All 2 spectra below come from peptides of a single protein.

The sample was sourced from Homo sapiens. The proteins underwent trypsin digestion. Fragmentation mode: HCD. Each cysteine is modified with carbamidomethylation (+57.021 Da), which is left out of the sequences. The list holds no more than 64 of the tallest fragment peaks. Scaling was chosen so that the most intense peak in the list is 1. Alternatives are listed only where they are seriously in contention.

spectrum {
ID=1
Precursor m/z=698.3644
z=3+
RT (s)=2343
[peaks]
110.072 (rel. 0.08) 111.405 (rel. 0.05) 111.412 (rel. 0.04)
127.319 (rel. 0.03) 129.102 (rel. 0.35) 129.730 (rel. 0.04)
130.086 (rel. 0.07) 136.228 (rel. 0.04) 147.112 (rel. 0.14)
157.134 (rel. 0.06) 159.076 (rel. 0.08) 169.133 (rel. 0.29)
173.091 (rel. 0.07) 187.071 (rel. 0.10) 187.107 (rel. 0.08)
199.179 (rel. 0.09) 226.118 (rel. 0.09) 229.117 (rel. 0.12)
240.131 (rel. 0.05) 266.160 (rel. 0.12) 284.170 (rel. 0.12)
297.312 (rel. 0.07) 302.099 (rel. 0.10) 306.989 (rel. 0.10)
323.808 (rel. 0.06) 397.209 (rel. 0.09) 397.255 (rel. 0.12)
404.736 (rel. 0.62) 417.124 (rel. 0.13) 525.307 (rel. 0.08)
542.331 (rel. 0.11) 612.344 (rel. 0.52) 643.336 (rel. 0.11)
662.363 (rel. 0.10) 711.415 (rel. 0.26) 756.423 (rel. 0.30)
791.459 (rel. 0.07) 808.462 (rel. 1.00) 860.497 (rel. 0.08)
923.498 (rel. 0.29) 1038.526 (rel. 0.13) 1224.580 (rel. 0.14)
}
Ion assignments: 147.11 y1; 284.17 y2; 397.26 y3; 525.31 y4; 612.34 y5; 711.42 y6; 808.46 y7; 404.74 y7²⁺; 923.50 y8; 1038.53 y9; 1224.58 y11; 643.34 b6; 756.42 b7; 129.10 y1-H2O; 130.09 y1-NH3; 266.16 y2-H2O; 187.11 a2; 159.08 internal DA-CO; 173.09 internal TA; 187.07 internal DA; 229.12 internal LD; 302.10 internal DAD; 417.12 internal DADD; 662.36 internal PVSQLH; 110.07 imm(H)
ID: VDKQTALLDADDPVSQLHK, almost certain

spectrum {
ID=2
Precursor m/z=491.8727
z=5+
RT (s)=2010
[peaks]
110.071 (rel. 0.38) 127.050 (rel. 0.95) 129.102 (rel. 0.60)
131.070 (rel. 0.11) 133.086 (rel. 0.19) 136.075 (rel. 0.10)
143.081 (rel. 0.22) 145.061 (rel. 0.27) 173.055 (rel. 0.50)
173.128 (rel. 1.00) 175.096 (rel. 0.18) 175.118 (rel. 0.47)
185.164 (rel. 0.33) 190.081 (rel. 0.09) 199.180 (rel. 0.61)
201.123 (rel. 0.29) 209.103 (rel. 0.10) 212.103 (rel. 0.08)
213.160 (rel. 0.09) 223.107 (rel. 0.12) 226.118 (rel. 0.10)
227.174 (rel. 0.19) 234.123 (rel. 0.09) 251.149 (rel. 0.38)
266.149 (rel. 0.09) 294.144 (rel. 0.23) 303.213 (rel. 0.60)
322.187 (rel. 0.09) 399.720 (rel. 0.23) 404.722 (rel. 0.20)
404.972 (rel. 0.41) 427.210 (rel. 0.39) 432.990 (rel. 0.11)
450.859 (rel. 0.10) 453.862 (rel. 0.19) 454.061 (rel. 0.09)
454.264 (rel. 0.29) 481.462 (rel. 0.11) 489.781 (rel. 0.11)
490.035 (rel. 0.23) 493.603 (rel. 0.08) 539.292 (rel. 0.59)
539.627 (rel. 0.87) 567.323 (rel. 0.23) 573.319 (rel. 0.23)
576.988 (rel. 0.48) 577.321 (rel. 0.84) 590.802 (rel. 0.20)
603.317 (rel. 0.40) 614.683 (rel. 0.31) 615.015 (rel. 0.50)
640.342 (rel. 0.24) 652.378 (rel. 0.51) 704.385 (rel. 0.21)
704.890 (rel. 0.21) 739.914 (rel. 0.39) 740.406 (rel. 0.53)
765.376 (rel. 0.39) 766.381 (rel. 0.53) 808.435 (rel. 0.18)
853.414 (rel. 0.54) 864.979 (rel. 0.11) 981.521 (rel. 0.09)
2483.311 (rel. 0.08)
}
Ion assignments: 175.12 y1; 303.21 y2; 603.32 y5; 766.38 y6; 853.41 y7; 427.21 y7²⁺; 981.52 y8; 590.80 y10²⁺; 640.34 y11²⁺; 704.39 y12²⁺; 739.91 y13²⁺; 493.60 y13³⁺; 808.44 y14²⁺; 539.29 y14³⁺; 864.98 y15²⁺; 576.99 y15³⁺; 614.68 y16³⁺; 652.38 y17³⁺; 173.06 b2; 145.06 a2; 322.19 internal LHA; 110.07 imm(H); 136.08 imm(Y); 539.63 y14³⁺ 13C; 577.32 y15³⁺ 13C; 615.02 y16³⁺ 13C; 704.89 y12²⁺ 13C
ID: GDQTVLILHAKVAQKSYGNEKR, almost certain

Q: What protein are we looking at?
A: Recombining binding protein suppressor of hairless (RBPJ, Q06330).

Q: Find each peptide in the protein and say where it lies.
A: GDQTVLILHAKVAQKSYGNEKR (44-65), VDKQTALLDADDPVSQLHK (267-285).

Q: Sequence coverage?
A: Covered: 41 of 500 residues = 8%.